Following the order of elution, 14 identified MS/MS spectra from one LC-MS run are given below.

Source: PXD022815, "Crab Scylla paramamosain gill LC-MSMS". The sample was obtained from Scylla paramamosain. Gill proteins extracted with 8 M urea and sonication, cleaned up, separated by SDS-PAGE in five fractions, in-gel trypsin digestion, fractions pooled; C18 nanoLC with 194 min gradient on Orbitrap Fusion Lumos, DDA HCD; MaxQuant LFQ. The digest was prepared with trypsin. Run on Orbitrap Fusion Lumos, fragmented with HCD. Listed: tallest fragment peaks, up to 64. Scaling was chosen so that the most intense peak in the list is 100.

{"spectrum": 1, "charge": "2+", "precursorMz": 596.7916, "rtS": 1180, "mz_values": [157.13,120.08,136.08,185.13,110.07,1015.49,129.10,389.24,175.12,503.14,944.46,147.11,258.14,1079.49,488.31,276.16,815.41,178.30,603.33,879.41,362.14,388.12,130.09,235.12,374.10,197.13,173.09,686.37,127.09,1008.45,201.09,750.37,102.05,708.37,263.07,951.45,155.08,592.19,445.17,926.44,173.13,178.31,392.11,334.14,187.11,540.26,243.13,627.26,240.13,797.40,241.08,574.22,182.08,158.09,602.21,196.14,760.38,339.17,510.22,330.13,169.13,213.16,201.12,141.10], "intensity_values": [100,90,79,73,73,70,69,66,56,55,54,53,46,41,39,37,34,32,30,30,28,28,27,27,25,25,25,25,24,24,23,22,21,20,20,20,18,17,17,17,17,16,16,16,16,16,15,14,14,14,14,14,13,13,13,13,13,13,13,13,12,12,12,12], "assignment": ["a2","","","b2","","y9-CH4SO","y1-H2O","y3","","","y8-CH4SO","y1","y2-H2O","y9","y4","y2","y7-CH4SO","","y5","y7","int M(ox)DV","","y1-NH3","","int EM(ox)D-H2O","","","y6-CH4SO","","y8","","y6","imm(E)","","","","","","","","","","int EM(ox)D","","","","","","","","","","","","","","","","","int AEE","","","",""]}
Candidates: {"IAEEM(ox)DVLEK": "99%"}
Precursor mass error: -0.6 ppm
Share of listed intensity explained: 49%
Cleavages seen: 9 of 9
Observed mass: 1191.569 Da

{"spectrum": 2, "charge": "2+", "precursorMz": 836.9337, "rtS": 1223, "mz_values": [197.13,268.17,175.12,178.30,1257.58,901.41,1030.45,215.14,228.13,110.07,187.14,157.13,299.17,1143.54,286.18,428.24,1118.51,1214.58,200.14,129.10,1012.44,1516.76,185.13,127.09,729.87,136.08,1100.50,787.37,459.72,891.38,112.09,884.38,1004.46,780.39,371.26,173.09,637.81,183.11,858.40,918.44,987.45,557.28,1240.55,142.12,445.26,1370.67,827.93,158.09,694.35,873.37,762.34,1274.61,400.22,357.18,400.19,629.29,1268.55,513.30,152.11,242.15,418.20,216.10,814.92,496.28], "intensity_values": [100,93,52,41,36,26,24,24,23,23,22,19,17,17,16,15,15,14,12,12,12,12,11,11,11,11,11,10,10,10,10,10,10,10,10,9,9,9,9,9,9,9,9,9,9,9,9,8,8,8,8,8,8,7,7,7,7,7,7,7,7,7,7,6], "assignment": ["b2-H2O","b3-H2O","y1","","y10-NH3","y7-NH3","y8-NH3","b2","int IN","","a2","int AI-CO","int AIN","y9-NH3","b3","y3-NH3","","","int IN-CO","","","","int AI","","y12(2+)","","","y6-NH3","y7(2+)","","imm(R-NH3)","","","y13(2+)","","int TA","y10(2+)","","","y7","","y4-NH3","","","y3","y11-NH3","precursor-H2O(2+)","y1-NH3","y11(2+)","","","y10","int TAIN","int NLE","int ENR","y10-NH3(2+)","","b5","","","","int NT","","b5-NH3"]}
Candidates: {"LTAINLENTEENRR": "99%"}
Precursor mass error: -0.7 ppm
Share of listed intensity explained: 70%
Cleavages seen: 8 of 13
Observed mass: 1671.853 Da

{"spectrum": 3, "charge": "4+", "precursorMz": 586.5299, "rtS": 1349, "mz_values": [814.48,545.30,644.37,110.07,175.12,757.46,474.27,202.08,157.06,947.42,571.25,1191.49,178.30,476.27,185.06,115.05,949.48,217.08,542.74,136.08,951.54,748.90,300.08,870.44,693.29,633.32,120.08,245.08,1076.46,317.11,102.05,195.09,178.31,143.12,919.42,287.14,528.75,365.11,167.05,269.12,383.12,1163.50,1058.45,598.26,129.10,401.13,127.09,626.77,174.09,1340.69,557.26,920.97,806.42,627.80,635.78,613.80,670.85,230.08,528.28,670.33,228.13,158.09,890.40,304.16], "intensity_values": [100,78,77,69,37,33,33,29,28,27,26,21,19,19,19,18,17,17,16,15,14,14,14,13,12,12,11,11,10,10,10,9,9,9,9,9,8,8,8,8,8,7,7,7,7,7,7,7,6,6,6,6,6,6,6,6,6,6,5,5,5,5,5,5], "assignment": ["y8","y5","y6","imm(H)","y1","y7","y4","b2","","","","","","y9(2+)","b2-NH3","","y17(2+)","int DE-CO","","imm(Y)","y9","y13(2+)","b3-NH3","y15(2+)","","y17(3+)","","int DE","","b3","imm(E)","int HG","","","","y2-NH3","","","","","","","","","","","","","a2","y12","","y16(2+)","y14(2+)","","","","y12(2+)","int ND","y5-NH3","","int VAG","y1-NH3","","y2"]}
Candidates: {"SNDEGTQDRPYEHGLVAGIER": "99%"}
Precursor mass error: +0.8 ppm
Share of listed intensity explained: 68%
Cleavages seen: 16 of 20
Observed mass: 2342.090 Da

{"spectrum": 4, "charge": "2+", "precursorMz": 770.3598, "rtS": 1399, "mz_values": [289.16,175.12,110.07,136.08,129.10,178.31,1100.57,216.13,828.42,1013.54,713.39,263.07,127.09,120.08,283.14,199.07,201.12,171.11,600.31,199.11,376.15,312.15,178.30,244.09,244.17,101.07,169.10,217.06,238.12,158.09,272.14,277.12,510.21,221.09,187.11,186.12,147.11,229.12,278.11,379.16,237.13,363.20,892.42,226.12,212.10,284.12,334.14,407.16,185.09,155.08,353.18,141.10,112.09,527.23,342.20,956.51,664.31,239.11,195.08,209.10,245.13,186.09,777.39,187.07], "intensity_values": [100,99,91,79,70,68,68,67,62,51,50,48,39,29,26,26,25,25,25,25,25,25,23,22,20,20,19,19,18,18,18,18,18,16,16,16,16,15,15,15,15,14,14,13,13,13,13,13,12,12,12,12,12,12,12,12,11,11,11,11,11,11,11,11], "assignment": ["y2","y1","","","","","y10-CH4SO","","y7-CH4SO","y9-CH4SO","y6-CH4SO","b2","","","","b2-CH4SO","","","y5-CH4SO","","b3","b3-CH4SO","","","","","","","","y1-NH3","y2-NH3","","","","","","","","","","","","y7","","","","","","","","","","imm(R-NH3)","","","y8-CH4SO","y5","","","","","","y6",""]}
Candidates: {"M(ox)DLSGKDLLM(ox)DNR": "99%"}
Precursor mass error: -1.2 ppm
Share of listed intensity explained: 39%
Cleavages seen: 7 of 12
Observed mass: 1538.705 Da

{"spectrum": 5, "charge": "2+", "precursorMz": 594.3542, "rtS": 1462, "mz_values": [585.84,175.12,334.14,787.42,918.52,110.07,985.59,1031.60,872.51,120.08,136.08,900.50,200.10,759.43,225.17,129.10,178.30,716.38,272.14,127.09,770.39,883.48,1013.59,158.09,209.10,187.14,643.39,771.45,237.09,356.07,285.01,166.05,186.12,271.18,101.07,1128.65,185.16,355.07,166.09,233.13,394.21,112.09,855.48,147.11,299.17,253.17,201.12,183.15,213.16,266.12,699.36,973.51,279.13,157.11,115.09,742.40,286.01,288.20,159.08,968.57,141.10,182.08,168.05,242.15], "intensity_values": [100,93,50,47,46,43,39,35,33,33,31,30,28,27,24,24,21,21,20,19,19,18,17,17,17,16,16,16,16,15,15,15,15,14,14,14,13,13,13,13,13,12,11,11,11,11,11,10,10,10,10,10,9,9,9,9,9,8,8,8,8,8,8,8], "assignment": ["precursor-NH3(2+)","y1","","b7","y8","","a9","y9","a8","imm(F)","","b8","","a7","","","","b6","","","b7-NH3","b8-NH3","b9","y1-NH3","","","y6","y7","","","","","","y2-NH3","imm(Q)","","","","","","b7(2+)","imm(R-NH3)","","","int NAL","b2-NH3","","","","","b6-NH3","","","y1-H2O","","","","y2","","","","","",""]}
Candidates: {"RLFQGNALLR": "99%"}
Precursor mass error: +0.3 ppm
Share of listed intensity explained: 54%
Cleavages seen: 8 of 9
Observed mass: 1186.694 Da

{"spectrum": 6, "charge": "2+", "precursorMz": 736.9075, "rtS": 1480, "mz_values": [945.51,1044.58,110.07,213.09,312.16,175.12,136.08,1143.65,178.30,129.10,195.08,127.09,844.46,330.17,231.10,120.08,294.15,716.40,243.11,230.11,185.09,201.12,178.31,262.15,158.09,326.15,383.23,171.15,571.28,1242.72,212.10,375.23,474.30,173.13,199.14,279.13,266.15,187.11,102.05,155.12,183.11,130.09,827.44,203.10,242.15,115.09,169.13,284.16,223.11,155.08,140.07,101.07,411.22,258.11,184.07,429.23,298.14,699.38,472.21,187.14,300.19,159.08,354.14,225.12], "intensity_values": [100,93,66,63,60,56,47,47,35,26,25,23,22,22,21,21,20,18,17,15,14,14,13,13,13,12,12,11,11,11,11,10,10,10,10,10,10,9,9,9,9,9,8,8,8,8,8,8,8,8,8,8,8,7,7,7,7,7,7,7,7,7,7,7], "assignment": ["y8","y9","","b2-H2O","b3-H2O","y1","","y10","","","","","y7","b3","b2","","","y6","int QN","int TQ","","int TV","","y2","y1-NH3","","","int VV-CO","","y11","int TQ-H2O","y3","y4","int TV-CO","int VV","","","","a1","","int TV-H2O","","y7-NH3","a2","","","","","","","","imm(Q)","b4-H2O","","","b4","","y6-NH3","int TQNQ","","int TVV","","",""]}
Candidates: {"ETVVVTQNQVISR": "99%"}
Precursor mass error: +0.7 ppm
Share of listed intensity explained: 60%
Cleavages seen: 10 of 12
Observed mass: 1471.800 Da

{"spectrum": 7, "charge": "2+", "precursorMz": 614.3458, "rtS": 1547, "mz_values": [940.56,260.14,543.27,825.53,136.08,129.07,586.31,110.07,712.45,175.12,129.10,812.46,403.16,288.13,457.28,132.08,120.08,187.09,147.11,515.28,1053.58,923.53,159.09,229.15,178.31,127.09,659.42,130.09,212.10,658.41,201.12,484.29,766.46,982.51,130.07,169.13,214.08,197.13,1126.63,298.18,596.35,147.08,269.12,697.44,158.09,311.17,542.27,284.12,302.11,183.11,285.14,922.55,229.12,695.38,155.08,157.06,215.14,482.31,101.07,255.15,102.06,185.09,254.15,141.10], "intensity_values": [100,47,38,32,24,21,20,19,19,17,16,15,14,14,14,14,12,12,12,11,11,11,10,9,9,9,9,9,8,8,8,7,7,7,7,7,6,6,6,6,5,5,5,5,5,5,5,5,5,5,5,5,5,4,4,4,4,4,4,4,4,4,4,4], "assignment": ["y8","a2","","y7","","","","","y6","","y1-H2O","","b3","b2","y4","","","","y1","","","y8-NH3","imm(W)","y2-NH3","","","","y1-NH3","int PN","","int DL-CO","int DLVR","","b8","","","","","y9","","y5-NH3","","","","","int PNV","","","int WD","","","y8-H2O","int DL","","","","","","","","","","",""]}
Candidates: {"TWDLVRPNVK": "99%"}
Precursor mass error: -0.1 ppm
Share of listed intensity explained: 50%
Cleavages seen: 7 of 9
Observed mass: 1226.677 Da

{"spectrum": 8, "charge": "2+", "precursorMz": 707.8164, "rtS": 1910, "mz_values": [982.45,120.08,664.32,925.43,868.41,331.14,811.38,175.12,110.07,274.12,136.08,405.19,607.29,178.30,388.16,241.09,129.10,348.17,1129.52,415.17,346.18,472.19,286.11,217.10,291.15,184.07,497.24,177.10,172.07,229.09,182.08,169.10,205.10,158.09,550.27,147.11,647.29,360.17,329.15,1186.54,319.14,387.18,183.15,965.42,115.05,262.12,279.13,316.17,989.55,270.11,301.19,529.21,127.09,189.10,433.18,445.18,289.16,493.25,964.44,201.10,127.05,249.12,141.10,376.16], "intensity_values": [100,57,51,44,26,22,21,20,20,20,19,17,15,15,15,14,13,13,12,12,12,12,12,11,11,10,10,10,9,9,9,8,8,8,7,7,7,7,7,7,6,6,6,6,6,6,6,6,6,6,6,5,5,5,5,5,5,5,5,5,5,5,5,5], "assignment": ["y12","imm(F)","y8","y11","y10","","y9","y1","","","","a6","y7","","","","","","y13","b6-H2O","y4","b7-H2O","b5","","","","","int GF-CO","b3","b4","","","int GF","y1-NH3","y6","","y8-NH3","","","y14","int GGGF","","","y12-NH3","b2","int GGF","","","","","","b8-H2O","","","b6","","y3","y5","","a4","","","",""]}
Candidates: {"GGGGGFGGGFGGGFGGGR": "99%"}
Precursor mass error: +0.6 ppm
Share of listed intensity explained: 63%
Cleavages seen: 15 of 17
Observed mass: 1413.618 Da

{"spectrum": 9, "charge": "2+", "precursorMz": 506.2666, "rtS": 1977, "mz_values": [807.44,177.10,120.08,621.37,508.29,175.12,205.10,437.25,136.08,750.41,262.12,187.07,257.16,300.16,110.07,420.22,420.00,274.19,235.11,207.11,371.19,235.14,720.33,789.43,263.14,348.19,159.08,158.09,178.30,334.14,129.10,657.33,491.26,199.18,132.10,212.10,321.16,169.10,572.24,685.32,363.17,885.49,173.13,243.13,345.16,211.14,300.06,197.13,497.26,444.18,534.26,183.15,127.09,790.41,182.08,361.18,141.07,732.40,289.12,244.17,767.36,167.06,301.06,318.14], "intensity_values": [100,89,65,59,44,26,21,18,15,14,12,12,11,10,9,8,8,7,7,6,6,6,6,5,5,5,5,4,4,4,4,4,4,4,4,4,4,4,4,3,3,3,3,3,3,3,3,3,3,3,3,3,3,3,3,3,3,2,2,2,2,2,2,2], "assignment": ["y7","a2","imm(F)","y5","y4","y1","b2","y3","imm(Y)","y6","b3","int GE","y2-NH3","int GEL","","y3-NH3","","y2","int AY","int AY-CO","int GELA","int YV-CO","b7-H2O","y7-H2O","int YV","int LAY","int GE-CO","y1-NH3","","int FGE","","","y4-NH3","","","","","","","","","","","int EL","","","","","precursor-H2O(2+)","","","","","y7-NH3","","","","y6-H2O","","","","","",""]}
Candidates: {"GFGELAYVR": "99%"}
Precursor mass error: +0.1 ppm
Share of listed intensity explained: 84%
Cleavages seen: 7 of 8
Observed mass: 1010.519 Da

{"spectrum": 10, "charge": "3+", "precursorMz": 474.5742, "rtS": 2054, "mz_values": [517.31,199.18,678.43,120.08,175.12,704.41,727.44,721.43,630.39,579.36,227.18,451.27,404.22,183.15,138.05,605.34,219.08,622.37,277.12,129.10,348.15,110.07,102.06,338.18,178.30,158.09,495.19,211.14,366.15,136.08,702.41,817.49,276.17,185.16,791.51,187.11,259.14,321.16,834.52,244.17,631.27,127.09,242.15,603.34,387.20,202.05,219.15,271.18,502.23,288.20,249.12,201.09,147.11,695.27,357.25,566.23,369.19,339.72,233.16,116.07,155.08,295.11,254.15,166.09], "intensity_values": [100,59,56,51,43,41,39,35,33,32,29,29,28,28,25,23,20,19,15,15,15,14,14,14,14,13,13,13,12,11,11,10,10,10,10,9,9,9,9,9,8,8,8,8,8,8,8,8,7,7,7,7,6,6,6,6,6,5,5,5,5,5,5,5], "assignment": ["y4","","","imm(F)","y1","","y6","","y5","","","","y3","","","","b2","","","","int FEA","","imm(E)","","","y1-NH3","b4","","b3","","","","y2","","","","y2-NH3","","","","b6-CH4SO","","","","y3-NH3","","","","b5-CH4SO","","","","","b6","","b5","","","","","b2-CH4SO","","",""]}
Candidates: {"AM(ox)FEAEPILQTR": "99%"}
Precursor mass error: -0.9 ppm
Share of listed intensity explained: 40%
Cleavages seen: 10 of 11
Observed mass: 1420.701 Da

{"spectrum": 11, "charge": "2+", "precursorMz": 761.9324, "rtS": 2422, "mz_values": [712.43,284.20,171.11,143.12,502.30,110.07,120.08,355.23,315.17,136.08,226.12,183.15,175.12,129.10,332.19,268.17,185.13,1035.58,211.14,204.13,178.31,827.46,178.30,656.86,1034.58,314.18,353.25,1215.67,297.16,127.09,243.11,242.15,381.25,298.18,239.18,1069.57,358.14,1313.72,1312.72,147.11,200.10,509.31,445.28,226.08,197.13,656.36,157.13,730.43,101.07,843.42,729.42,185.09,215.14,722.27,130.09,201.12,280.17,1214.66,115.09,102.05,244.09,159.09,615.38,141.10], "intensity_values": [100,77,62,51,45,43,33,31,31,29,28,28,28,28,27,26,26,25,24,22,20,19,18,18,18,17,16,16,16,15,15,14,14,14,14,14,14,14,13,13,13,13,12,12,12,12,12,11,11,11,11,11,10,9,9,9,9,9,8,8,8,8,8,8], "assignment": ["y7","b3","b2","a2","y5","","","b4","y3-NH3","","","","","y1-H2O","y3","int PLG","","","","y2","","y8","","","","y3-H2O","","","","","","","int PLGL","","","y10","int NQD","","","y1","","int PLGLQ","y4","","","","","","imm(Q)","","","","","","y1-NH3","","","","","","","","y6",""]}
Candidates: {"AVIAVNQDPLGLQGK": "99%"}
Precursor mass error: -0.8 ppm
Share of listed intensity explained: 49%
Cleavages seen: 12 of 14
Observed mass: 1521.850 Da

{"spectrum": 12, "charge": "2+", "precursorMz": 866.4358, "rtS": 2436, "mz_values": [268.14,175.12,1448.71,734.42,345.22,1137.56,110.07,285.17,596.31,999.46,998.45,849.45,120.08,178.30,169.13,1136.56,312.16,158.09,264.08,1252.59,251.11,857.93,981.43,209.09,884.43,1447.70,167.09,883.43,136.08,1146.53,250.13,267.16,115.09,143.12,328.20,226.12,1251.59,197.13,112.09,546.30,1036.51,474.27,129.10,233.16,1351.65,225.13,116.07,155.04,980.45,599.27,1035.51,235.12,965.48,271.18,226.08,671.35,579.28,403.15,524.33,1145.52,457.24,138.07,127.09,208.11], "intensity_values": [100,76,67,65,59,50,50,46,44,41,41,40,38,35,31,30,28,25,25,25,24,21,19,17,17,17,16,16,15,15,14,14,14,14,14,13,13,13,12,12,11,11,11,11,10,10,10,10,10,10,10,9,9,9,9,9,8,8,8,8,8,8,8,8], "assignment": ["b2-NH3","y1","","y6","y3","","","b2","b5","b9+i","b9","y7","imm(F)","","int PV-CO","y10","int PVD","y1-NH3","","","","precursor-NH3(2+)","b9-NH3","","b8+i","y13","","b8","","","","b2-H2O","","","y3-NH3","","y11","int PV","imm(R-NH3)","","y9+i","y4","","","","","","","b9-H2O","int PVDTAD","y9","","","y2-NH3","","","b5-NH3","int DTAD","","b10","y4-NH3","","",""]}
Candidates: {"QRPVDTADDFIEGLR": "99%"}
Precursor mass error: -1.0 ppm
Share of listed intensity explained: 63%
Cleavages seen: 10 of 14
Observed mass: 1730.857 Da

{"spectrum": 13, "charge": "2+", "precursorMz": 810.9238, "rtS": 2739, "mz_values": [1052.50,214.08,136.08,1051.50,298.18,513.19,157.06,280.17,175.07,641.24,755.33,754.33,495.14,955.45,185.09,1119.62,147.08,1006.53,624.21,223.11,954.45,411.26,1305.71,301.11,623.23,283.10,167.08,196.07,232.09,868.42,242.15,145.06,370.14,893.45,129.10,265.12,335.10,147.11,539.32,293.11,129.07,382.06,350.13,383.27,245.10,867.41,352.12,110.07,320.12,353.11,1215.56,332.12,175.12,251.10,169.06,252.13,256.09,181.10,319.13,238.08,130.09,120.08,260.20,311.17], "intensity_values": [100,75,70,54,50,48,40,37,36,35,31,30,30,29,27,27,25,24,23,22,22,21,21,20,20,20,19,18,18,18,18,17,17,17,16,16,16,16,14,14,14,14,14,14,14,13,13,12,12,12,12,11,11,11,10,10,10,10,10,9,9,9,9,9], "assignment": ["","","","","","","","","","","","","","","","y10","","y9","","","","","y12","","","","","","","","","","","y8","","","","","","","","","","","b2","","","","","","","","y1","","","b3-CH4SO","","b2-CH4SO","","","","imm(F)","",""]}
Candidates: {"M(ox)PASVIINGGELTFR": "90%"}
Precursor mass error: -0.7 ppm
Share of listed intensity explained: 10%
Cleavages seen: 6 of 14
Observed mass: 1619.833 Da

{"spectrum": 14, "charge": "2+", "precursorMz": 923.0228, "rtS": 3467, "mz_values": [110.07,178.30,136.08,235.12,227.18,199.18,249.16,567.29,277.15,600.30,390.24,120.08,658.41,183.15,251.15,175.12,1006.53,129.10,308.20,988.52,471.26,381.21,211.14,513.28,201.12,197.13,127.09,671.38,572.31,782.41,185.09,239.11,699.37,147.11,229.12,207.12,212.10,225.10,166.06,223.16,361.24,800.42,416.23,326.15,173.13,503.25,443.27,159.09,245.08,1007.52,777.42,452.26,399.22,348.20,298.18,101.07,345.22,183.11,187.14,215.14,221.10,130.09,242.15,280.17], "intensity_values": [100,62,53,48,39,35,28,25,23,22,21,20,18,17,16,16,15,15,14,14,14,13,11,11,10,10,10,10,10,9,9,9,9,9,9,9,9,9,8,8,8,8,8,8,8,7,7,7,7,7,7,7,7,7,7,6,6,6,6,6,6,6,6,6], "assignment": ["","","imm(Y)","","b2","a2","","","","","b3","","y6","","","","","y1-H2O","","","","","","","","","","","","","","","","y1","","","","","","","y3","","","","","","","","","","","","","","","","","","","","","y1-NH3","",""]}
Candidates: {"LLYLLDEVNNPSITLK": "90%"}
Precursor mass error: +0.8 ppm
Share of listed intensity explained: 21%
Cleavages seen: 5 of 15
Observed mass: 1844.031 Da